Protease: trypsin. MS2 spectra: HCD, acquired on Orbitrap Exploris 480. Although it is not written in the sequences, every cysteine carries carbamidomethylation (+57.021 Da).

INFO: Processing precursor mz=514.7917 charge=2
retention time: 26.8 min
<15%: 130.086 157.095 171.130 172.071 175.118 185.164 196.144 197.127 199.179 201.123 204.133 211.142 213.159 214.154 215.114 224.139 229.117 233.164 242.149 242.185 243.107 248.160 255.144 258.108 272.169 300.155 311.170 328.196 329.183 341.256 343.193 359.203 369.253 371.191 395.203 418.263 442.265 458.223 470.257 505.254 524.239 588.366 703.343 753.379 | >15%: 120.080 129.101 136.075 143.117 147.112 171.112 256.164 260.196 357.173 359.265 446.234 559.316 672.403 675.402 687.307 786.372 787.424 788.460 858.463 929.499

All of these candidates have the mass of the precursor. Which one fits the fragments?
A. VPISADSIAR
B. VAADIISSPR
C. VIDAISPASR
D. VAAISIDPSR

It's B: VAADIISSPR.

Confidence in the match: 0.99
Explained peaks:
y1: 175.118
y2: 272.169
y3: 359.203
y4: 446.234
y5: 559.316
y6: 672.403
y7: 787.424
y8: 858.463
y9: 929.499
b2: 171.112
b3: 242.149
b4: 357.173
b5: 470.257
y2-NH3: 255.144
b3-H2O: 224.139
a2: 143.117
a3: 214.154
a5: 442.265
internal-IS: 201.123
internal-DI: 229.117
internal-AAD: 258.108
internal-ADI: 300.155
internal-AADI: 371.191